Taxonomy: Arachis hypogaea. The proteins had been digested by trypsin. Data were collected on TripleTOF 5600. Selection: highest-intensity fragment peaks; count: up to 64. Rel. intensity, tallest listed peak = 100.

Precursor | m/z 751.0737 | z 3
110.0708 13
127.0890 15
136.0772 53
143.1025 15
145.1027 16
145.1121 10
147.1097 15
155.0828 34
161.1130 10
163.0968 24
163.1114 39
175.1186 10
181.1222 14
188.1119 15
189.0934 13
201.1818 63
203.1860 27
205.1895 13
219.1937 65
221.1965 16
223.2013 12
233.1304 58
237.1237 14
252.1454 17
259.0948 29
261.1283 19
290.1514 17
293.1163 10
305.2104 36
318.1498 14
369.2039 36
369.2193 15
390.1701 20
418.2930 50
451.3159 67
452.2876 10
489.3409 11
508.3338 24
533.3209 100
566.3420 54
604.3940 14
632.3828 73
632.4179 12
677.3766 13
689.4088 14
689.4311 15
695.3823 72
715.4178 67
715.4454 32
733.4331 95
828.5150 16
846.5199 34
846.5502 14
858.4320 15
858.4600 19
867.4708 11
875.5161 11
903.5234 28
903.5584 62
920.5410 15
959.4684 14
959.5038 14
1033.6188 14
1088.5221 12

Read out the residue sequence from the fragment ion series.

The precursor is at m/z 751.0737, its charge is 3+, and its neutral mass is 2250.199 Da.

The y series is read from the C-terminus and starts from water plus a proton (19.018):
y1 451.3159: +432.2981 = K(+304.21)
y2 566.3420: +115.0261 = D
y3 695.3823: +129.0403 = E
y4 858.4600: +163.0777 = Y
y5 959.5038: +101.0438 = T
What is left from the last y ion to MH+: 1291.70 = a gap (residues unknown)

b-ion ladder, read starting at the N-terminus, from a single proton (1.007):
b1 418.2930: +417.2857 = L/I with the terminal +304.21
b2 533.3209: +115.0279 = D
b3 632.3828: +99.0619 = V
b4 733.4331: +101.0503 = T
b5 846.5199: +113.0868 = L/I
b6 903.5584: +57.0385 = G

Between the cleavages of b 903.5584 and y 959.5038, by the precursor mass: 389.15 = a gap (residues unknown)

That gives (itraq8)-LDVTLG<389.15>TYEDK(itraq8); these steps do not settle the rest. L is written for L/I.

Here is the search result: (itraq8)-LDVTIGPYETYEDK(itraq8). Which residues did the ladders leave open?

- PYE: calculated 389.159, observed 389.15
Peptide mass: 2250.188 Da (calculated).

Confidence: 99%
Ion assignments:
m/z 136.0772: Y immonium
m/z 305.2104: intact tag
m/z 418.2930: b(1)
m/z 451.3159: y(1)
m/z 533.3209: b(2)
m/z 566.3420: y(2)
m/z 604.3940: a(3)
m/z 632.3828: b(3)
m/z 677.3766: y(3)-H2O
m/z 695.3823: y(3)
m/z 715.4178: b(4)-H2O
m/z 733.4331: b(4)
m/z 828.5150: b(5)-H2O
m/z 846.5199: b(5)
m/z 858.4600: y(4)
m/z 903.5584: b(6)
m/z 959.5038: y(5)
m/z 1088.5221: y(6)